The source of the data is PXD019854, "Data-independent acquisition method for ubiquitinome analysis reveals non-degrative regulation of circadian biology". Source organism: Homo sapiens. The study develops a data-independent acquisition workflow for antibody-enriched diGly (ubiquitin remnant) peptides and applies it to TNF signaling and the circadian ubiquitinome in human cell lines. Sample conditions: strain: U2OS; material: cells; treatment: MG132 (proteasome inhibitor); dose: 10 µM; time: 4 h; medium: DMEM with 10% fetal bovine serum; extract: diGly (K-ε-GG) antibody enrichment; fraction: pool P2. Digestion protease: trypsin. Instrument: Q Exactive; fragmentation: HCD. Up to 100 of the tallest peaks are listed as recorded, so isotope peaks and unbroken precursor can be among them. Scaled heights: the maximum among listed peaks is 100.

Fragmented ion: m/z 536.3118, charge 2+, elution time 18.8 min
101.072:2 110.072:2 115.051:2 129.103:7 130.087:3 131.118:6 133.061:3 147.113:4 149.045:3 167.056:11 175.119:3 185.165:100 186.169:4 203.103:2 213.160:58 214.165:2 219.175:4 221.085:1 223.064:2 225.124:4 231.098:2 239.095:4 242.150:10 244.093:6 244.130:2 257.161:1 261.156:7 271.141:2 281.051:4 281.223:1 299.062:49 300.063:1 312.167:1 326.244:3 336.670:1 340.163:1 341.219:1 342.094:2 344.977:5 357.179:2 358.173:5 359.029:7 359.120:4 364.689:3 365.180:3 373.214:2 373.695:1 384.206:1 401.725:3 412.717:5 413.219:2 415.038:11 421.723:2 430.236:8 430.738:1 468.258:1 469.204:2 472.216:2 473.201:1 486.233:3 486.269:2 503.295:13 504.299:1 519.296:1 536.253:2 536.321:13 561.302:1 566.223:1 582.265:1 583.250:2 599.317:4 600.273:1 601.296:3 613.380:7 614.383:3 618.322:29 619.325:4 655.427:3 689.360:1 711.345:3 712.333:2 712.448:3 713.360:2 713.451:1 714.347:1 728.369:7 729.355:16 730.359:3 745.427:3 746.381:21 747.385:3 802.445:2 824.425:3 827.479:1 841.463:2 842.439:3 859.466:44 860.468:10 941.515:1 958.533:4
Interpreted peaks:
* 185.165 = a_2
* 213.160 = b_2
* 859.466 = y_6
* 618.322 = y_4
* 746.381 = y_5
* 729.355 = y_5-NH3
* 503.295 = y_3
* 242.150 = IQ internal
* 860.468 = y_6 M+1
* 430.236 = y_6²⁺
* 261.156 = y_2
* 129.103 = y_1-H2O
* 728.369 = y_5-H2O
* 244.093 = QD internal
* 358.173 = DK(+114.04) internal
* 619.325 = y_4 M+1
* 958.533 = y_7
* 186.169 = a_2 M+1
* 599.317 = IQDK(+114.04) internal
* 147.113 = y_1
* 364.689 = y_5-H2O²⁺
* 365.180 = y_5-NH3²⁺
* 730.359 = y_5-NH3 M+1
* 747.385 = y_5 M+1
* 601.296 = y_4-NH3
* 486.233 = QDK(+114.04) internal
* 842.439 = y_6-NH3
* 326.244 = b_3
* 130.087 = y_1-NH3
* 472.216 = DK(+114.04)N internal
* 214.165 = b_2 M+1
* 101.072 = imm Q
* 486.269 = y_3-NH3
* 357.179 = IQD internal
* 421.723 = y_6-NH3²⁺
* 244.130 = y_2-NH3
* 373.695 = y_5²⁺
* 504.299 = y_3 M+1
* 430.738 = y_6²⁺ M+1
* 941.515 = y_7-NH3
* 600.273 = QDK(+114.04)N internal
* 341.219 = VIQ internal
Top hit: LVIQDK(+114.04)NK
Reliability: 0.99
Modifications: a diglycine remnant of ubiquitin on K6; Calculated mass: 1070.6084 Da; Mass error: +0.6 ppm; Matched intensity: 66%; Protein's organism: Homo sapiens